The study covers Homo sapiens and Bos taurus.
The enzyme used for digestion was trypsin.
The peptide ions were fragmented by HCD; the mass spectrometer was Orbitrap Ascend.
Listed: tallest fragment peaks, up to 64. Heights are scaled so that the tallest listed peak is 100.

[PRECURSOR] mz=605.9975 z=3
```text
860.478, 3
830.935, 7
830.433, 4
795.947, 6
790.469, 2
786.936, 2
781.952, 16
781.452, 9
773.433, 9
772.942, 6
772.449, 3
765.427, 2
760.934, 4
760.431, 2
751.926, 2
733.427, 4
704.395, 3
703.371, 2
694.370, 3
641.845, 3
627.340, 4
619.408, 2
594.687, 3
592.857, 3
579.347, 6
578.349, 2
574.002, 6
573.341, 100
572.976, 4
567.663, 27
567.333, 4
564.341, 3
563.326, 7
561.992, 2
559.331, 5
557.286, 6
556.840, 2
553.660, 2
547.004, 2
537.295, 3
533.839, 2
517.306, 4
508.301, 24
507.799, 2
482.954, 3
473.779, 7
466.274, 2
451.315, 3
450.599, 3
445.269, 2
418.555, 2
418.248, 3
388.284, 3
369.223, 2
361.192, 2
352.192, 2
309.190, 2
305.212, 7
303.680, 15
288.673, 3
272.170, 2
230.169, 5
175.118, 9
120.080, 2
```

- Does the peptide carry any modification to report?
  Yes, it is modified: a TMTpro tag on the N-terminus and phosphorylation on S3.

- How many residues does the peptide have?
  Residues: 13.

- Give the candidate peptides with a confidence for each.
  [TMTpro]-RLS[Phospho]EGRGLPPPPR (almost certain)

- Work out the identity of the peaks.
  573.341 precursor-H3PO4+++, 175.118 y(1), 473.779 y(9)++, 563.326 y(5), 305.212 tag ion, 733.427 y(7), 627.340 b(8)++, 352.192 y(3)-NH3, 445.269 y(8)++, 578.349 b(8)-H3PO4++, 272.170 y(2), 369.223 y(3), 466.274 y(4)

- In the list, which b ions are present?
  b8.

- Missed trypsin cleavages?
  2, C-terminal to R1 and R6.